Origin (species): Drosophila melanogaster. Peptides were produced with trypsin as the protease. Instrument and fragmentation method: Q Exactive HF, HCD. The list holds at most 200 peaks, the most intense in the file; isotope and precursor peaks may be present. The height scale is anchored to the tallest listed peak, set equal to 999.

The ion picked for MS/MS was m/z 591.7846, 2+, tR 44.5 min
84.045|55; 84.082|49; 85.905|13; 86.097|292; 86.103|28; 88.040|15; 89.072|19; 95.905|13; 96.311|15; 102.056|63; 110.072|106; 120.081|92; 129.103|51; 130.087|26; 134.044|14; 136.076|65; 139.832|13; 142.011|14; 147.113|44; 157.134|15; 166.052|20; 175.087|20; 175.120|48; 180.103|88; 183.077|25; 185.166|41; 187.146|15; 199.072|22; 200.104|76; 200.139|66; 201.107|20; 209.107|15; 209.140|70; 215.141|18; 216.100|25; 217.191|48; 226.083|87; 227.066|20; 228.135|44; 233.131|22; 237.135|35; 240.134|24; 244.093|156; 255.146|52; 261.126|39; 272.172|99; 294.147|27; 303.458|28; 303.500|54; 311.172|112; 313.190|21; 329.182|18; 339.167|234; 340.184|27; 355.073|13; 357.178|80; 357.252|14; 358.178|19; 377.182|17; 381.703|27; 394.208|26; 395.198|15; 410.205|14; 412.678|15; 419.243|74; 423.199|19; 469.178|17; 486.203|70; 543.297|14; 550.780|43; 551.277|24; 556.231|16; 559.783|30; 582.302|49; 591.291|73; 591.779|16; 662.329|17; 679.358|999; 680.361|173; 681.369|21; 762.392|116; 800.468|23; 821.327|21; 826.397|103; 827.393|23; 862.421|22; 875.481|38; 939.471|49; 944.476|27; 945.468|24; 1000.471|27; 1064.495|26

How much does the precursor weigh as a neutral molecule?
That works out to 1181.555 Da: (m/z − 1.00728) × 2.

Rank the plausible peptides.
ENLM(ox)PYFPR
Assignment confidence: 99%

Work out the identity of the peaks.
84.045 → imm(E-H2O)
86.097 → imm(L/I)
102.056 → a1
120.081 → imm(F)
136.076 → imm(Y)
175.120 → y1
200.139 → int(NL-CO)
216.100 → a2
226.083 → b2-H2O
227.066 → b2-NH3
228.135 → int(NL)
233.131 → int(LM(ox)-CO)
244.093 → b2
255.146 → y2-NH3
261.126 → int(LM(ox))
272.172 → y2
329.182 → a3
339.167 → b3-H2O
340.184 → y5++
357.178 → b3
358.178 → int(LM(ox)P)
419.243 → y3
486.203 → b4-H2O
559.783 → prec-CH4SO++
582.302 → y4
662.329 → y5-NH3
679.358 → y5
680.361 → y5 iso1
681.369 → y5 iso2
762.392 → y6-CH4SO
826.397 → y6
875.481 → y7-CH4SO
939.471 → y7

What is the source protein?
FI03275p (CG32164-RA, B5RIL6), residues 562 to 570; number of other genes with the same peptide: 2.

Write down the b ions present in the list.
b2 and b3.